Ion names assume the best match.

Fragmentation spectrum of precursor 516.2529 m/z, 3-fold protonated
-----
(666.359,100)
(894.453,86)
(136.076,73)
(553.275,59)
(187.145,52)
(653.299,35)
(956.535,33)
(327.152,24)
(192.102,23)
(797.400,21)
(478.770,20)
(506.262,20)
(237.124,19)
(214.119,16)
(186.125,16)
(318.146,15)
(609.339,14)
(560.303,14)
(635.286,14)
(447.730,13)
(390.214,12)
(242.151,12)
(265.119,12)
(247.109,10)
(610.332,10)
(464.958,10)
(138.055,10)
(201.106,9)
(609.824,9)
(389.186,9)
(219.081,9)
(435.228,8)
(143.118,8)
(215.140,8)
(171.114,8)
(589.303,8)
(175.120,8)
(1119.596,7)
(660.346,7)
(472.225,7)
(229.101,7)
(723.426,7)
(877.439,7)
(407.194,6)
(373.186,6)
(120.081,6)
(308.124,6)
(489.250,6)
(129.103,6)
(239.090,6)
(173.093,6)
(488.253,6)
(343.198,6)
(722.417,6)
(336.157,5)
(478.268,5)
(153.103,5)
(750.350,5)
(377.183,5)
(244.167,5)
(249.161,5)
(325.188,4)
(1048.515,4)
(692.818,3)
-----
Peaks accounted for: 666.359 = y5+ | 894.453 = y7+ | 136.076 = immonium Y | 553.275 = y4+ | 653.299 = b6+ | 797.400 = y6+ | 506.262 = b5+ | 237.124 = a2+ | 318.146 = b3-H2O+ | 635.286 = b6-H2O+ | 447.730 = y7++ | 390.214 = y3+ | 242.151 = int(AVA) | 265.119 = b2+ | 247.109 = b2-H2O+ | 201.106 = int(PM-CO) | 389.186 = int(AVAM[Oxidation]) | 219.081 = int(AM[Oxidation]) | 435.228 = b4+ | 143.118 = int(AV-CO) | 171.114 = int(AV) | 589.303 = b6-CH4SO+ | 175.120 = y1+ | 229.101 = int(PM) | 373.186 = y3-NH3+ | 173.093 = int(TA) | 488.253 = b5-H2O+ | 343.198 = int(TAVA) | 336.157 = b3+ | 478.268 = a5+ | 750.350 = b7+
Top candidate: YTAVAM[Oxidation]PMLYNTR
Probability correct: 99%
Modifications: oxidation on M6
Calculated monoisotopic mass: 1545.7320 Da
Mass error: +3.2 ppm
Organism: Homo sapiens
Stretches of unproven order: Y1-T2, N11-T12

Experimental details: Sample origin: Homo sapiens. Proteins were subjected to digestion with trypsin. Fragmentation mode: HCD.